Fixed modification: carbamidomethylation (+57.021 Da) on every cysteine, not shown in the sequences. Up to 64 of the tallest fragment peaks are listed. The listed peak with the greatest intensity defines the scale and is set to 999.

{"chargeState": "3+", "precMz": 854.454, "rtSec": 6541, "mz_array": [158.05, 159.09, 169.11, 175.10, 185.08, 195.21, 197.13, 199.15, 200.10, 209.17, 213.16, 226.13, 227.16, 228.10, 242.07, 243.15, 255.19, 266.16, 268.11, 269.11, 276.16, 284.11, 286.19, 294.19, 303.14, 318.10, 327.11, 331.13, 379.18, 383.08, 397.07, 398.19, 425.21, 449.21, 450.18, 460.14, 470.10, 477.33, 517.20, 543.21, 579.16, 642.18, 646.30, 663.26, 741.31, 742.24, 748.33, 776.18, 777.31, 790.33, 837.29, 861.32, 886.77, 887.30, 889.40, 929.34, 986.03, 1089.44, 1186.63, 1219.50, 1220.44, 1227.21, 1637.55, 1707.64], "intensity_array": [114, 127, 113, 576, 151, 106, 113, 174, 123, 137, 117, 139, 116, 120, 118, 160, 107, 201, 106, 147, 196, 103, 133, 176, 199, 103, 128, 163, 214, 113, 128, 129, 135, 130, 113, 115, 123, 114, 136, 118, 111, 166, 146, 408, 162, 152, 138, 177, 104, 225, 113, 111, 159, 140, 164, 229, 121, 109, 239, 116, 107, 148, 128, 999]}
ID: (+27.99)-RYEGEIIQSDRPGENILLFKR, fairly confident
Calculated mass: 2560.3398 Da | Intensity explained: 34% | Bond coverage: 10 of 20 | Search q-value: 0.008 | From protein: Lactaldehyde dehydrogenase (aldA, P25553) | Residues: 121-141 | Taxon: Escherichia coli | Observed mass: 2560.340 Da
Fragment annotation:
ion	m/z
y1	175.10
y2	303.14
y10	1186.63
y14²⁺	837.29
b1	185.08
b4²⁺	268.11
b5	663.26
b6	776.18
b7	889.40
b10	1219.50
b15²⁺	886.77
y1-NH3	158.05
y2-NH3	286.19
b2-NH3	331.13
b3-NH3	460.14
b4-NH3	517.20
b5-NH3	646.30
a3	449.21
b6 13C	777.31
b10 13C	1220.44

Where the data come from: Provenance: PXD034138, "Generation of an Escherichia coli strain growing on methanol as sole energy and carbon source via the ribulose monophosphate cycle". The sample originates from Escherichia coli. Digestion was done with trypsin. Recorded on Orbitrap Fusion Lumos. Fragments were measured at unit resolution, so match them within 0.5 m/z.